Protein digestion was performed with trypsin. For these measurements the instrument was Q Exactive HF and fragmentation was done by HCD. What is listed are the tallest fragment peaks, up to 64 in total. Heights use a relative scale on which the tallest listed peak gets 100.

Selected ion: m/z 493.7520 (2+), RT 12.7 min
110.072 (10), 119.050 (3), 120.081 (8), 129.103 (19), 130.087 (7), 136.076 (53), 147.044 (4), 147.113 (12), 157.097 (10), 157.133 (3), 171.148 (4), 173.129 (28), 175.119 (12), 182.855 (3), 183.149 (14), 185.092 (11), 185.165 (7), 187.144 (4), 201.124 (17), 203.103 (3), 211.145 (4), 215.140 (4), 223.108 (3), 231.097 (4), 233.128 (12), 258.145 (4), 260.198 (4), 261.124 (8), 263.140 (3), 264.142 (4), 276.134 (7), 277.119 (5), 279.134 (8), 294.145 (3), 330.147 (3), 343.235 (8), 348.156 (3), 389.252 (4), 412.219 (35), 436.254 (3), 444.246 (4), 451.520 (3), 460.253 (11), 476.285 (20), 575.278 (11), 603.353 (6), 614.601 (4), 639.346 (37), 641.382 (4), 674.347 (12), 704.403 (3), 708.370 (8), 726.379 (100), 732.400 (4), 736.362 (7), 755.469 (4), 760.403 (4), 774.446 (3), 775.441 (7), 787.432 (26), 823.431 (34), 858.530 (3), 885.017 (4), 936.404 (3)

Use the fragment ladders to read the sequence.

The precursor m/z of 493.7520 at charge 2+ translates to a neutral mass of 985.489 Da.

y ladder as read from the C-terminus, with water plus a proton (19.018) as the base:
y1 175.119: +156.101 = R
y3 389.252: +214.133 = possibly L/I + T (order not shown)
y4 476.285: +87.033 = S
y5 639.346: +163.061 = Y
y6 726.379: +87.033 = S
y7 823.431: +97.052 = P
Last y ion to whole peptide (MH+): 163.07 = Y

With a proton (1.007) as the starting point, the b ladder from the N-terminus reads:
b2 261.124: +260.117 = possibly L/I + M(+15.99), or P + Y (order not shown)
b3 348.156: +87.032 = S

So far the sequence reads YPSYS<214.133>R, with masses in place of the unread parts.

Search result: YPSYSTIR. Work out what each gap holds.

214.133: TI, 214.132 by calculation
Calculated mass 985.487 Da; observed 985.489 Da.

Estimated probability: 99%
Ion assignments:
y1 175.119
y3 389.252
y4 476.285
y5 639.346
y6 726.379
y7 823.431
y7^2 412.219
b2 261.124
b3 348.156
y6-H2O 708.370
b3-H2O 330.147
a2 233.128
internal-PS-CO 157.097
internal-PS 185.092
internal-TI-CO 187.144
internal-TI 215.140
Imm-Y 136.076